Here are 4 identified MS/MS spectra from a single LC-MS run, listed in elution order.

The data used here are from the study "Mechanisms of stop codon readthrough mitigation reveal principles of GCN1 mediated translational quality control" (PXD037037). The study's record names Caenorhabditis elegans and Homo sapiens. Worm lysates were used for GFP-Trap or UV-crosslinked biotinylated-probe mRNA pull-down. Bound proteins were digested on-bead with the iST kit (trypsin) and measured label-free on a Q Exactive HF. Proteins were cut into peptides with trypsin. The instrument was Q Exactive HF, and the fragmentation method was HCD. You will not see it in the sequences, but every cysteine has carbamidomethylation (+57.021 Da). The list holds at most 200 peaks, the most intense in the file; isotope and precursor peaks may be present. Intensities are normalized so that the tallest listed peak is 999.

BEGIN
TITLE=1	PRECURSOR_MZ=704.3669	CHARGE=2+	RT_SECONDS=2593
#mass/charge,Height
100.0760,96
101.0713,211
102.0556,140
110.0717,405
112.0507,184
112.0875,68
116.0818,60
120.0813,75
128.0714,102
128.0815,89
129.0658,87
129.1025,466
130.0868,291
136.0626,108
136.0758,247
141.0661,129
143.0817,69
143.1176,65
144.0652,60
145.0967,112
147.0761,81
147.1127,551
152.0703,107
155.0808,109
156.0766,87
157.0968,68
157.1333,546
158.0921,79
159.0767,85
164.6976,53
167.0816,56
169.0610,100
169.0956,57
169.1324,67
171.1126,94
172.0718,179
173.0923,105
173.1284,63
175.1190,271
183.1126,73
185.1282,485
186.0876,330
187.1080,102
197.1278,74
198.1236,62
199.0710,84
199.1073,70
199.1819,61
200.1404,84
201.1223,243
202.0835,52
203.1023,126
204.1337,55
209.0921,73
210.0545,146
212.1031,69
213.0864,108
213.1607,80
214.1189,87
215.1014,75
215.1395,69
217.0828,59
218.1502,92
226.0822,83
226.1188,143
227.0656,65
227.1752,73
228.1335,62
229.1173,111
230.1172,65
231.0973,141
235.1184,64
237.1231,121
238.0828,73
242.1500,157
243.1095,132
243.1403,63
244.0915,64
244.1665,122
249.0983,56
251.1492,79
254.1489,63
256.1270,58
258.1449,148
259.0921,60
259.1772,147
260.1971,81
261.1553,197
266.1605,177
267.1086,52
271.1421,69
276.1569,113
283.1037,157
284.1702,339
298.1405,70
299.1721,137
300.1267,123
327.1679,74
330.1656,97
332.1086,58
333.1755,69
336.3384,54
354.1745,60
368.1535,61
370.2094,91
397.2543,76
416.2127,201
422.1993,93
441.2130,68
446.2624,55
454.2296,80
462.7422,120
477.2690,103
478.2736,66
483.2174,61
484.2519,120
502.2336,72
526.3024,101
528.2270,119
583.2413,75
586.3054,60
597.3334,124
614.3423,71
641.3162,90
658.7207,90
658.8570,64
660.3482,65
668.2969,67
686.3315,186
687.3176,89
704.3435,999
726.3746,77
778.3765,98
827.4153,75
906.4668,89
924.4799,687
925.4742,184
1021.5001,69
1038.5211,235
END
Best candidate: ALGQNPTEAEIHK
P(correct): 99%
Chemical formula: C60H98N18O21; Protein: Myosin-2 essential light chain (mlc-5, Q9XVI9); Protein positions: 33-45; Order not fixed by the main ion series: A1-L2
Annotation: 924.4799 = y8 | 147.1127 = y1 | 157.1333 = a2 | 185.1282 = b2 | 129.1025 = y1-H2O | 110.0717 = Imm-H | 284.1702 = y2 | 130.0868 = y1-NH3 | 1038.5211 = y9 | 101.0713 = Imm-Q | 266.1605 = y2-H2O | 242.1500 = b3 | 102.0556 = Imm-E | 299.1721 = internal LGQ | 597.3334 = y5 | 484.2519 = b5 | 462.7422 = y8²⁺ | 528.2270 = internal PTEAE | 526.3024 = y4 | 370.2094 = b4 | 641.3162 = internal PTEAEI | 906.4668 = y8-H2O | 454.2296 = y8-NH3²⁺ | 726.3746 = y6 | 397.2543 = y3 | 827.4153 = y7 | 1021.5001 = y9-NH3

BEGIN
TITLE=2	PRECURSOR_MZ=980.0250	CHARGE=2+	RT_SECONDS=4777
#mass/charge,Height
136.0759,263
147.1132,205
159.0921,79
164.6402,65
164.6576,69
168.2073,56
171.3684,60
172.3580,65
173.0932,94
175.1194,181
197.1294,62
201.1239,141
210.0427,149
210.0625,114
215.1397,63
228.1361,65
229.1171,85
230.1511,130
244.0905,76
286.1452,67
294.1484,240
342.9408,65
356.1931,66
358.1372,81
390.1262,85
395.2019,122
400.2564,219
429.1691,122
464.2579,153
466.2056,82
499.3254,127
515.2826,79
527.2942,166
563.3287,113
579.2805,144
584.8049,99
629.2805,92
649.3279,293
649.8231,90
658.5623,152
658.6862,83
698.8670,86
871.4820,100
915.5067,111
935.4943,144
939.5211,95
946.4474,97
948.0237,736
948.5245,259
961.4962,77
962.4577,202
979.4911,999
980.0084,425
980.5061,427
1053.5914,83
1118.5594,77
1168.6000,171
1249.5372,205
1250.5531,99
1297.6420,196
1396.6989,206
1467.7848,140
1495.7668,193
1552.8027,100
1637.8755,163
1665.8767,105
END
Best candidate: RLQQTQAQVDEVVGIM(ox)K
P(correct): 99%
Chemical formula: C82H143N25O28S; Protein: Synaptobrevin-1 (snb-1, O02495); Protein positions: 23-39; Order not fixed by the main ion series: R1-V9
Annotation: 948.0237 = precursor-CH4SO²⁺ | 649.3279 = b11²⁺ | 948.5245 = precursor-CH4SO²⁺+i | 294.1484 = y2 | 400.2564 = y4-CH4SO | 1396.6989 = b12 | 147.1132 = y1 | 1297.6420 = b11 | 1495.7668 = b13 | 1168.6000 = b10 | 527.2942 = b9²⁺ | 464.2579 = y4 | 1467.7848 = a13 | 230.1511 = y2-CH4SO | 499.3254 = y5-CH4SO | 563.3287 = y5 | 1665.8767 = b15 | 1552.8027 = b14 | 584.8049 = b10²⁺ | 698.8670 = b12²⁺ | 1053.5914 = b9

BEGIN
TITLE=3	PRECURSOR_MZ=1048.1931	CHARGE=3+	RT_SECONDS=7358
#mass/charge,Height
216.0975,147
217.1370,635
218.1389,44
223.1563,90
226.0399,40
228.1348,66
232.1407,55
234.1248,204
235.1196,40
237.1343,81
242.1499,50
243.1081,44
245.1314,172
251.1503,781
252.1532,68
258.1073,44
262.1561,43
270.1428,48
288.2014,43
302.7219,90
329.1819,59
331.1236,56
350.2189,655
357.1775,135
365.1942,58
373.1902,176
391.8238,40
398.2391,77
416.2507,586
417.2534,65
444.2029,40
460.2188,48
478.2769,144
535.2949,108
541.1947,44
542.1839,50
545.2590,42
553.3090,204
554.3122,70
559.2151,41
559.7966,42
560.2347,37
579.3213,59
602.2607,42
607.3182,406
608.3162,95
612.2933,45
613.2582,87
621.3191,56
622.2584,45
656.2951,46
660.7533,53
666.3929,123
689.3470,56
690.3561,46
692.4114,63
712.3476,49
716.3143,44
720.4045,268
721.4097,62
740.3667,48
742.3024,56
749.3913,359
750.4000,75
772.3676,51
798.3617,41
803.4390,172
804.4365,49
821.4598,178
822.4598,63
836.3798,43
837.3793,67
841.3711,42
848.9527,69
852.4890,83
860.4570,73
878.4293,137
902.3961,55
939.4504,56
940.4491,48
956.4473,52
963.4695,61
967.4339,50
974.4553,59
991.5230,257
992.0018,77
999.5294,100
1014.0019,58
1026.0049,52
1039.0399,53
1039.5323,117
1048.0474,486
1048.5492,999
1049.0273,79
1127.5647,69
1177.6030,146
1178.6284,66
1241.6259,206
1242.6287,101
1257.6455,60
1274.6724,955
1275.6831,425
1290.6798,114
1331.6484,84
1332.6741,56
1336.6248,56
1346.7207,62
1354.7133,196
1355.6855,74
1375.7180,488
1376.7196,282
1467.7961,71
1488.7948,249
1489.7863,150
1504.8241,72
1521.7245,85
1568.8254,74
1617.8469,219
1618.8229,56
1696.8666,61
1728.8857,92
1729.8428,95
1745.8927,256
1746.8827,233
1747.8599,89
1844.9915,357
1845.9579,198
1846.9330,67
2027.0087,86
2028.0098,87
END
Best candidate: MIQSGNGDVTITNDGATILNQM(ox)SVIHPTAK
P(correct): 99%
Chemical formula: C131H220N38O47S2; Protein: T-complex protein 1 subunit delta (cct-4, P47208); Protein positions: 59-88; Order not fixed by the main ion series: M1-I2, G5-V9, T10-I11, T12-D14, G15-A16, N20-Q21, S23-V24, P27-K30
Annotation: 350.2189 = internal VIH | 217.1370 = a2 | 416.2507 = y4 | 1241.6259 = y11 | 553.3090 = y5 | 1354.7133 = y12 | 373.1902 = b3 | 245.1314 = b2 | 666.3929 = y6 | 535.2949 = y5-H2O | 1242.6287 = y11+i | 999.5294 = y9 | 2028.0098 = y19+i | 2027.0087 = y19 | 852.4890 = y8 | 398.2391 = y4-H2O | 1568.8254 = y14 | 1467.7961 = y13 | 554.3122 = y5+i | 848.9527 = y16²⁺ | 417.2534 = y4+i | 329.1819 = internal IQS | 1014.0019 = y19²⁺ | 621.3191 = y11²⁺ | 331.1236 = internal TND | 902.3961 = b9 | 270.1428 = internal PTA | 460.2188 = b4 | 218.1389 = a2+i

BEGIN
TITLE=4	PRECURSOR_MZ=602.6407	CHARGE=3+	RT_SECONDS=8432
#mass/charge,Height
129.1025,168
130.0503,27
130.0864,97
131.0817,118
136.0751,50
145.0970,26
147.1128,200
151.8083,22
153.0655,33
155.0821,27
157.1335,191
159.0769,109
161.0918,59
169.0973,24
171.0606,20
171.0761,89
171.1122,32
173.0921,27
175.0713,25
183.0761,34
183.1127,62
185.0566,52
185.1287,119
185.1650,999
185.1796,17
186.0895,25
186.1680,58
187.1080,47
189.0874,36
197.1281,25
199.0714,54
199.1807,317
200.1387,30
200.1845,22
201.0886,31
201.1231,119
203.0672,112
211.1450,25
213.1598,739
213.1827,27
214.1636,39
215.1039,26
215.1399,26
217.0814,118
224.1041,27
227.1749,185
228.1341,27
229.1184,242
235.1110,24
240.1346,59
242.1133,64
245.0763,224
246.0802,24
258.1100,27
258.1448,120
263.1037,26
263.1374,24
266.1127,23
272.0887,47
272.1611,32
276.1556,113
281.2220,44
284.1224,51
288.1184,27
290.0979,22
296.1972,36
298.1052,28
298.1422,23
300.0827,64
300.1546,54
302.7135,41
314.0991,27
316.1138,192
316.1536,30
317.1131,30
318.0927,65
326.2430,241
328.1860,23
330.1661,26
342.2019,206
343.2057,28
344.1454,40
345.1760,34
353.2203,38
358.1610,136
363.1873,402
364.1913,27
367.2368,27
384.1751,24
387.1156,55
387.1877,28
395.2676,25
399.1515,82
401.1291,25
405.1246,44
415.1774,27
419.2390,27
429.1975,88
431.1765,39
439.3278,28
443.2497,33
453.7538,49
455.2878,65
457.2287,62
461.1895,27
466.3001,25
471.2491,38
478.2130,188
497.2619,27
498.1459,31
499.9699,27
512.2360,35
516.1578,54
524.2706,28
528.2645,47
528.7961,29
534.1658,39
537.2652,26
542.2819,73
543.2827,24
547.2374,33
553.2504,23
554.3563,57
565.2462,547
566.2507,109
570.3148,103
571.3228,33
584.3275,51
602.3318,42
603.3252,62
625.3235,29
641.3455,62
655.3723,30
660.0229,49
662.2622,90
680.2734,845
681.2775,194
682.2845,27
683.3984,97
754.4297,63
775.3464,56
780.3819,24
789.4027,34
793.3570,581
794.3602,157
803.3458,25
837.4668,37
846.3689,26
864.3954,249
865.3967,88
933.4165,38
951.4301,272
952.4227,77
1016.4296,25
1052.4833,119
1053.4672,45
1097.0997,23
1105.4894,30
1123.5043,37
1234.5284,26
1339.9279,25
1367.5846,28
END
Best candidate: VLLLDEATSALDSDSEK
P(correct): 99%
Chemical formula: C76H128N18O32; Order not fixed by the main ion series: V1-L2
Annotation: 185.1650 = a2 | 680.2734 = y6 | 213.1598 = b2 | 793.3570 = y7 | 565.2462 = y5 | 363.1873 = y3 | 199.1807 = internal LL-CO | 951.4301 = y9 | 864.3954 = y8 | 229.1184 = internal LD | 326.2430 = b3 | 245.0763 = internal DE | 342.2019 = internal LLD | 147.1128 = y1 | 681.2775 = y6+i | 316.1138 = internal DEA | 157.1335 = internal AL-CO | 478.2130 = y4 | 227.1749 = internal LL | 129.1025 = y1-H2O | 794.3602 = y7+i | 358.1610 = internal LDE | 258.1448 = y2-H2O | 1052.4833 = y10 | 201.1231 = internal LD-CO | 185.1287 = internal AL | 217.0814 = internal SE | 131.0817 = internal SA-CO | 276.1556 = y2 | 203.0672 = internal DS | 566.2507 = y5+i | 159.0769 = internal SA | 130.0864 = y1-NH3 | 683.3984 = b6 | 662.2622 = y6-H2O | 171.0761 = internal TS-H2O | 429.1975 = internal LDEA | 865.3967 = y8+i | 455.2878 = internal LLLD | 318.0927 = internal DSD | 300.0827 = internal DSD-H2O | 754.4297 = b7 | 161.0918 = internal TS-CO | 186.1680 = a2+i | 554.3563 = b5 | 775.3464 = y7-H2O | 300.1546 = internal ALD | 199.0714 = internal SE-H2O | 185.0566 = internal DS-H2O | 272.0887 = internal SDS-H2O | 405.1246 = internal DSDS | 214.1636 = b2+i | 431.1765 = internal LDSD | 933.4165 = y9-H2O | 837.4668 = b8-H2O | 1123.5043 = y11 | 189.0874 = internal TS | 345.1760 = y3-H2O | 183.0761 = internal EA-H2O | 547.2374 = y5-H2O | 272.1611 = internal SAL | 201.0886 = internal EA | 439.3278 = b4 | 343.2057 = internal LLD+i | 1367.5846 = y13 | 298.1052 = internal DEA-H2O | 387.1877 = internal SALD | 461.1895 = y4-NH3 | 682.2845 = y6+2i | 173.0921 = y3-H2O²⁺ | 364.1913 = y3+i | 175.0713 = internal DS-CO | 246.0802 = internal DE+i | 553.2504 = y11-H2O²⁺ | 200.1845 = internal LL-CO+i | 290.0979 = internal SDS